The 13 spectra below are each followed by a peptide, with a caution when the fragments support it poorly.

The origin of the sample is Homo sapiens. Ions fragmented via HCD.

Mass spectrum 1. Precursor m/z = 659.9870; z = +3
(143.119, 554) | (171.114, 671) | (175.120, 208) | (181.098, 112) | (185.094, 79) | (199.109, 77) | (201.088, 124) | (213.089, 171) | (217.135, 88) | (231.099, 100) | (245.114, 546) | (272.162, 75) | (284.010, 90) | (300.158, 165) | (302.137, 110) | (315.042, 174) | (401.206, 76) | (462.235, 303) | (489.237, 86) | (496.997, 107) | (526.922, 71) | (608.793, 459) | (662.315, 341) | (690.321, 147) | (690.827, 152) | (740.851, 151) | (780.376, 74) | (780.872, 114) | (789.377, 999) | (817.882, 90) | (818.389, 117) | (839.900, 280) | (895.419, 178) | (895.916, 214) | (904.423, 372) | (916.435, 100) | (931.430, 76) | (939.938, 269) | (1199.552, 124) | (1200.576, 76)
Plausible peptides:
1. VAETPTYPWRDAETGER [99%]
Precursor neutral mass: 1976.939 Da
Matched peaks: y13^2 (789.38), b2 (171.11), a2 (143.12), y10^2 (608.79), y15^2 (904.42), y6 (662.32), y4 (462.24), y14^2 (839.90), y16^2 (939.94), y15-17^2 (895.92), y1 (175.12), y15-18^2 (895.42), int ET-18 (213.09), b3 (300.16), y11^2 isotope (690.83), y12^2 (740.85), y11^2 (690.32), int AE (201.09), y10-17 (1199.55), y13-18^2 isotope (780.87), y3^2 (181.10), int AET (302.14), int ET (231.10), int TP (199.11), b4 (401.21), y16-17^2 (931.43), a3 (272.16), y13-18^2 (780.38)

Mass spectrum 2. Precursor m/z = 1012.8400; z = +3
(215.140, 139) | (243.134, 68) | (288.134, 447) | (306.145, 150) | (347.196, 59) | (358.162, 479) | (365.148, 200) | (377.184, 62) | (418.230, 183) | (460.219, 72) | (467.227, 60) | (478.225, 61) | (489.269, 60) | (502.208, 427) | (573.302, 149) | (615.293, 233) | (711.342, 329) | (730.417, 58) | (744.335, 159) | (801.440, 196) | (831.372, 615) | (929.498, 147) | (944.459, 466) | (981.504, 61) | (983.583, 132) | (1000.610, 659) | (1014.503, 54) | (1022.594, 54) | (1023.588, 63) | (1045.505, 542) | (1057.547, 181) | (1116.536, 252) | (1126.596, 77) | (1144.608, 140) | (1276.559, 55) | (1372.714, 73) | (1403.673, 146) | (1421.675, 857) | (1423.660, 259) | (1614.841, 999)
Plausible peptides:
1. [Carbamyl]-PASDTYIVFGEAKIEDLSQQAQLAAAEK [80%]
2. PASDTYIVFGEAK[Carbamyl]IEDLSQQAQLAAAEK [5%]
Too few site-determining ions to place the modification firmly.
Precursor neutral mass: 3035.498 Da
Matched peaks under the best match: y15 (1614.84), b19-18^2 (1045.51), int IED (358.16), y8 (801.44), y4 (418.23), y10 (1057.55), y9 (929.50), y11 (1144.61), y11-18 (1126.60), y13 (1372.71), y5 (489.27), y3 (347.20), y7 (730.42), b12-18 (1276.56)

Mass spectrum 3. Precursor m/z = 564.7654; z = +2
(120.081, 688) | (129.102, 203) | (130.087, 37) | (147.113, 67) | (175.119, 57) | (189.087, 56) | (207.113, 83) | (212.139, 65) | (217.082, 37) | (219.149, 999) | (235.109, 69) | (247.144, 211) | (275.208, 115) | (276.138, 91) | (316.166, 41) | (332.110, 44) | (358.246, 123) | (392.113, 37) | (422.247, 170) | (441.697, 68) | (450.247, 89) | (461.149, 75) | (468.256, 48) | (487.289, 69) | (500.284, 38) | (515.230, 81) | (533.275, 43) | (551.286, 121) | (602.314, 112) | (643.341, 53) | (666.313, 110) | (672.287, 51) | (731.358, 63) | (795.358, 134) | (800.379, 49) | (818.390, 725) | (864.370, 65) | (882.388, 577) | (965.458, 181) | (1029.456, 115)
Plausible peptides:
1. VFSEDEM[Oxidation]KK [99%]
Precursor neutral mass: 1127.516 Da
Matched peaks: a2 (219.15), y7-64 (818.39), imm F (120.08), y7 (882.39), b2 (247.14), y1-18 (129.10), y8-64 (965.46), y3 (422.25), y6 (795.36), y3-64 (358.25), y4 (551.29), y8 (1029.46), y2 (275.21), y5-64 (602.31), y5 (666.31), int M[Oxidation]K (276.14), int FS-28 (207.11), y8^2 (515.23), int SEDE (461.15), y4-64 (487.29), int FS (235.11), y7^2 (441.70), y1 (147.11), y7-18 (864.37), y6-64 (731.36), int SE-28 (189.09), int SED (332.11), y4-18 (533.28), b3-18 (316.17), int DEM[Oxidation] (392.11), y1-17 (130.09), int SE (217.08)

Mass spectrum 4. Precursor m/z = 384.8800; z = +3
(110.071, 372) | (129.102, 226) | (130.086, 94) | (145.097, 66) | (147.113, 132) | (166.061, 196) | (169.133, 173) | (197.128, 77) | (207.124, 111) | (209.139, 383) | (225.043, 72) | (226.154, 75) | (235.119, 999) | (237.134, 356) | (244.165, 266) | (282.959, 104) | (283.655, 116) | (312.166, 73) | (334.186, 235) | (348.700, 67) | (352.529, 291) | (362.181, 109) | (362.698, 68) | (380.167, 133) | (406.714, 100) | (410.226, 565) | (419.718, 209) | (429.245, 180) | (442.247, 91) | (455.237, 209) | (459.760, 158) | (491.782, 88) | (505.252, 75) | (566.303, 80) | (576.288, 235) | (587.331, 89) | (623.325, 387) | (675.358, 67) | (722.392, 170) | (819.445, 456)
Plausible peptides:
1. PHVPVGHNAPK [99%]
Precursor neutral mass: 1151.618 Da
Matched peaks: b2 (235.12), y8^2 (410.23), y8 (819.45), y6 (623.33), int HV-28 (209.14), imm H (110.07), int HV (237.13), y10^3 (352.53), y2 (244.17), int PVGHNA (576.29), b3 (334.19), y1-18 (129.10), b9^2 (455.24), b8^2 (419.72), y4 (429.25), int VP-28 (169.13), y7 (722.39), y9^2 (459.76), int GHNA (380.17), y1 (147.11), y5^2 (283.66), a2 (207.12), y1-17 (130.09), b6 (587.33), y5 (566.30), int VP (197.13), int PVGHN (505.25), y2-18 (226.15), y6^2 (312.17), b7^2 (362.70)

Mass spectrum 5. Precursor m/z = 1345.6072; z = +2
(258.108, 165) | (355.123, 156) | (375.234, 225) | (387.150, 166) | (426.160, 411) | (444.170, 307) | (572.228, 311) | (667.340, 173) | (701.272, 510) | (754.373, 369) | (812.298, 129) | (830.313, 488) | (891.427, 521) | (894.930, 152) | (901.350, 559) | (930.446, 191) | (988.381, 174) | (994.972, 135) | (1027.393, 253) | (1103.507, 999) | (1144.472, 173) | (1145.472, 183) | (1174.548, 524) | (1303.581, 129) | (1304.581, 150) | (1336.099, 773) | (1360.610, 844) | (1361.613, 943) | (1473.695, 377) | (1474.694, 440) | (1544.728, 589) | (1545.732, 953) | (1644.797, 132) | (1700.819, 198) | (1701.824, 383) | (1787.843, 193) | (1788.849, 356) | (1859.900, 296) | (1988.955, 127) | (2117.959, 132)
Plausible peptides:
1. [Acetyl]-TGSSAQEEASGVALGEAPDHSYESLR [90%]
Precursor neutral mass: 2689.200 Da
Matched peaks: y9 (1103.51), y14 isotope (1545.73), y12 isotope (1361.61), y12 (1360.61), y14 (1544.73), y10 (1174.55), y7 (891.43), y13 isotope (1474.69), y16 isotope (1701.82), y13 (1473.70), y6 (754.37), y17 isotope (1788.85), y3 (375.23), y16 (1700.82), y17 (1787.84), y5 (667.34), int QEE (387.15), int GEA (258.11), y11 isotope (1304.58), y11 (1303.58)

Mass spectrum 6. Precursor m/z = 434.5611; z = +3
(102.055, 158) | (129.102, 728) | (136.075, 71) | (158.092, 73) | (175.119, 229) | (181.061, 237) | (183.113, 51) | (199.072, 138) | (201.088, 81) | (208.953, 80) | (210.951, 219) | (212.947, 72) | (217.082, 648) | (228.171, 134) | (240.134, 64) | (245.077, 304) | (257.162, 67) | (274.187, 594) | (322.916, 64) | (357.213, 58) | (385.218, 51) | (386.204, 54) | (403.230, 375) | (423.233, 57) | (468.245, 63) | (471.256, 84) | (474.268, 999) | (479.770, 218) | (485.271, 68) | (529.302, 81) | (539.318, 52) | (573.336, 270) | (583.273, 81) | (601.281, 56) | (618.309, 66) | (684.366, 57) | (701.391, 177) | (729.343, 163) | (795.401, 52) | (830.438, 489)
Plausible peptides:
1. DEVKEQVAEVR [99%]
Precursor neutral mass: 1300.661 Da
Matched peaks: y4 (474.27), a2 (217.08), y2 (274.19), y7 (830.44), y3 (403.23), b2 (245.08), y5 (573.34), y1 (175.12), y8^2 (479.77), y6 (701.39), b6 (729.34), imm E (102.06), int VK (228.17), y8-17^2 (471.26), int AE (201.09), b5-18 (583.27), y9^2 (529.30), y1-17 (158.09), int VKEQ (485.27), y2-17 (257.16), int EVK (357.21), y6-17 (684.37), b5 (601.28), y3-17 (386.20), y3-18 (385.22)

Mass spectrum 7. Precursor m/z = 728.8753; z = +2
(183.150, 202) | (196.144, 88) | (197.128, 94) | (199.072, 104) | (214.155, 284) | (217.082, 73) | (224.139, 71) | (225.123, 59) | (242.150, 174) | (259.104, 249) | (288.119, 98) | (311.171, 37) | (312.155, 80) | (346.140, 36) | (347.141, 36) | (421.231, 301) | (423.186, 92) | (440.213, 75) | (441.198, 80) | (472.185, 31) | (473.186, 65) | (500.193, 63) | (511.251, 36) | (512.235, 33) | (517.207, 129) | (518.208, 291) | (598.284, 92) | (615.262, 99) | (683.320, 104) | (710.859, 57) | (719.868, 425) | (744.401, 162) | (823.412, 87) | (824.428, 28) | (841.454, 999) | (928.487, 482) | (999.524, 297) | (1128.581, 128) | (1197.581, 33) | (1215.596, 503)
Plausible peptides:
1. QLSEASPPQSSGLR [90%]
Precursor neutral mass: 1455.736 Da
Matched peaks: y8 (841.45), y12 (1215.60), y9 (928.49), precursor-18^2 (719.87), y8^2 (421.23), y10 (999.52), a2 (214.16), b2 (242.15), y7 (744.40), int SE-18 (199.07), int SEA (288.12), b6-18 (598.28), b4-17 (441.20), b3-17 (312.16), b4-18 (440.21), int SE (217.08), b2-18 (224.14), b2-17 (225.12), b3-18 (311.17), b5-18 (511.25), y12-18 (1197.58), b5-17 (512.24), y8-17 (824.43)

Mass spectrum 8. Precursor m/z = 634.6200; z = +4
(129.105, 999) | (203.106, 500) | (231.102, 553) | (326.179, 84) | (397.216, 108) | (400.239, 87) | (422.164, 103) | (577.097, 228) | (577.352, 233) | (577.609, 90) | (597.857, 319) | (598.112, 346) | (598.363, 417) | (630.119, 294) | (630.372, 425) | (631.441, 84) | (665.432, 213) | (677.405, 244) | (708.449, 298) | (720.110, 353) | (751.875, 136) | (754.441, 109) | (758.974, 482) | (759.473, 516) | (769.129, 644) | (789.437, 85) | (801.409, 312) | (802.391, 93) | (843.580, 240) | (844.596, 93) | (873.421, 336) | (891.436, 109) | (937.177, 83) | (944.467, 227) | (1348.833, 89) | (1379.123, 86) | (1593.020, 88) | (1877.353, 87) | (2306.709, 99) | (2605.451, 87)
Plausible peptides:
1. TEFKANAKKTSGNSVKIVKVKKE picked at isotope +1 [35%]
2. TEFKANAKKTSGN[Deamidated]SVKIVKVKKE [10%]
3. TEFKAN[Deamidated]AKKTSGNSVKIVKVKKE [10%]
Precursor neutral mass: 2534.451 Da (M+1 peak)
Matched peaks under the best match: a2 (203.11), precursor-17^4 isotope (630.37), precursor-17^4 (630.12), y7 (843.58)

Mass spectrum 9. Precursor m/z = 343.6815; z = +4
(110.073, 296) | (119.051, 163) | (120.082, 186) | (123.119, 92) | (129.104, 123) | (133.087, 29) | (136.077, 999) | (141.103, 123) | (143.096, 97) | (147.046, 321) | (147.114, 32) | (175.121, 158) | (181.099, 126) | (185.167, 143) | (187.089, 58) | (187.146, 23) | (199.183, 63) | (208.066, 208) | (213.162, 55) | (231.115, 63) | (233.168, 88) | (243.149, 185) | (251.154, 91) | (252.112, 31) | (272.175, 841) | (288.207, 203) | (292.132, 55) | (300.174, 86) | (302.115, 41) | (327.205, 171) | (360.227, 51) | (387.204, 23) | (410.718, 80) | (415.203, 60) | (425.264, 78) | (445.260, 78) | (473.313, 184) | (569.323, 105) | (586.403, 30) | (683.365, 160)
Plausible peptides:
1. YQFLHNGSHLR [99%]
Precursor neutral mass: 1370.697 Da
Matched peaks: imm Y (136.08), imm H (110.07), y2 (288.21), imm F (120.08), y6 (683.37), y1 (175.12), y5 (569.32), y7^2 (410.72), y3 (425.26), b2 (292.13)

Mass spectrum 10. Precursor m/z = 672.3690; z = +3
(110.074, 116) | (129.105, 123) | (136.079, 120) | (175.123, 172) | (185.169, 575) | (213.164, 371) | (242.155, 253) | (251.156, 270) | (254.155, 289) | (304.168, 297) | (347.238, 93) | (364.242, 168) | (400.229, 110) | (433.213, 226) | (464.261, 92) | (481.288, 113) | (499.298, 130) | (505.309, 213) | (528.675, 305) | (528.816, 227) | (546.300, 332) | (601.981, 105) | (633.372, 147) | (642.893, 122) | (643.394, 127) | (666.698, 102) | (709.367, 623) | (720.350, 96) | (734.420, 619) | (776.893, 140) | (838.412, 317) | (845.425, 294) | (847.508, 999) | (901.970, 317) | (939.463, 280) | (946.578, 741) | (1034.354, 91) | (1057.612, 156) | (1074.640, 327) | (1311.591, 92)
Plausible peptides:
1. [Carbamyl]-WAGSPKGTIQVITQGTSLK [50%]
Precursor neutral mass: 2014.085 Da
Matched peaks: y10-18^2 (528.82), precursor-17^3 (666.70)

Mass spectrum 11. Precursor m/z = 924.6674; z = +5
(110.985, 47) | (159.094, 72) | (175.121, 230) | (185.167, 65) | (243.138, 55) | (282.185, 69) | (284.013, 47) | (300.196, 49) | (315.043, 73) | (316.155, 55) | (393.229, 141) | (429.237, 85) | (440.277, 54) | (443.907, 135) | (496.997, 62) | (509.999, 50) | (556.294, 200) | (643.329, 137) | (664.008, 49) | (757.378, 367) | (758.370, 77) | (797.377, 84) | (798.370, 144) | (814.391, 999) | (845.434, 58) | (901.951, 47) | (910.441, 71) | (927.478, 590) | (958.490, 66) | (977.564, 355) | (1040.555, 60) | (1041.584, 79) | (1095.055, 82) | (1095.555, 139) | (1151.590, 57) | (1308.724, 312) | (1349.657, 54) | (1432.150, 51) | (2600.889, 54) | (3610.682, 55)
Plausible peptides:
1. [Carbamyl]-YTVQKADTKSGLWFTVLEHYHRTSC[Carbamidomethyl]IVSDLIIGNSYAFR [60%]
Precursor neutral mass: 4618.301 Da
Matched peaks: y7 (814.39), y8 (927.48), y6 (757.38), y1 (175.12), y4 (556.29), y3 (393.23), y27^3 (1095.56), y5 (643.33), int SDLI (429.24), imm W (159.09), int IVS-18 (282.19), y17^2 (958.49), y9 (1040.56), int SDL (316.16), int LE (243.14), int IVS (300.20)

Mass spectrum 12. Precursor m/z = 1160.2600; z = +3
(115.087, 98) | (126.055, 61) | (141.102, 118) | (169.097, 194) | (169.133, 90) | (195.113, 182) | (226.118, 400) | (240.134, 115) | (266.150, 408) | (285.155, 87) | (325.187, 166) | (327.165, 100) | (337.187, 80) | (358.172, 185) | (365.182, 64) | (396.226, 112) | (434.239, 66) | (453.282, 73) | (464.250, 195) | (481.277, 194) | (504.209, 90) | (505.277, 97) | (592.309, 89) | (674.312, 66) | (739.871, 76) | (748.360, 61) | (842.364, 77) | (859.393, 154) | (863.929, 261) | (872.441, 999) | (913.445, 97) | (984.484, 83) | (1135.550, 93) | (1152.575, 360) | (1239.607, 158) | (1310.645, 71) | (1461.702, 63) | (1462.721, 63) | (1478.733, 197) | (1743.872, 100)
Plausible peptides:
1. IGNPVPYNEGLGQPQVAPPAPAASPAASSRPQPQN picked at isotope +1 [90%]
Precursor neutral mass: 3477.758 Da (M+1 peak)
Matched peaks: y18^2 (872.44), int APP (266.15), int QP (226.12), y11 (1152.58), y18-17^2 (863.93), y15 (1478.73), b5-17 (464.25), int AP (169.10), b5 (481.28), y3 (358.17), int PP (195.11), int PQV (325.19), y12 (1239.61), int AP-28 (141.10), int APA (240.13), int LGQP (396.23), int PAAS (327.17), y18 (1743.87), int PPAPAA (505.28), y8 (913.45), y11-17 (1135.55), int PYNE (504.21), b3 (285.16), b9 (984.48), int APPA (337.19), y15^2 (739.87), a5 (453.28), y13 (1310.65), int PPAPA (434.24), int PYNEGL (674.31), b4-17 (365.18), y15-17 (1461.70)

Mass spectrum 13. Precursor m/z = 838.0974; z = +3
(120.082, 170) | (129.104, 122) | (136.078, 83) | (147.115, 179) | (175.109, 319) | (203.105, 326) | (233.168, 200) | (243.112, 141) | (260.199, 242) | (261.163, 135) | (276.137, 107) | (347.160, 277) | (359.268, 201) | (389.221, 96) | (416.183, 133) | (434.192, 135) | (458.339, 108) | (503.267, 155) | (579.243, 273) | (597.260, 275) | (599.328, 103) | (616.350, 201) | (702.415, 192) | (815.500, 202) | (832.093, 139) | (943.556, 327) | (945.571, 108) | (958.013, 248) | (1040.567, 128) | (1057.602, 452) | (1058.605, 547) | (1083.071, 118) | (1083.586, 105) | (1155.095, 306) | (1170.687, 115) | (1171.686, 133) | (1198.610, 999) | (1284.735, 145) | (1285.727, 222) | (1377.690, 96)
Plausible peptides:
1. LDHRC[Carbamidomethyl]RIFQNLDGALDEVVLK picked at isotope +1 [40%]
2. LDHRC[Carbamidomethyl]RIFQN[Deamidated]LDGALDEVVLK [30%]
3. LDHRC[Carbamidomethyl]RIFQ[Deamidated]NLDGALDEVVLK [20%]
Precursor neutral mass: 2511.270 Da (M+1 peak)
Matched peaks under the best match: y9 (943.56), y2 (260.20), y12 (1285.73), y7 (815.50), y3 (359.27), y6 (702.42), y1 (147.12), imm F (120.08), int IFQN (503.27), y11 (1171.69), y10-18 (1040.57), y1-18 (129.10), y4 (458.34), int IFQ (389.22)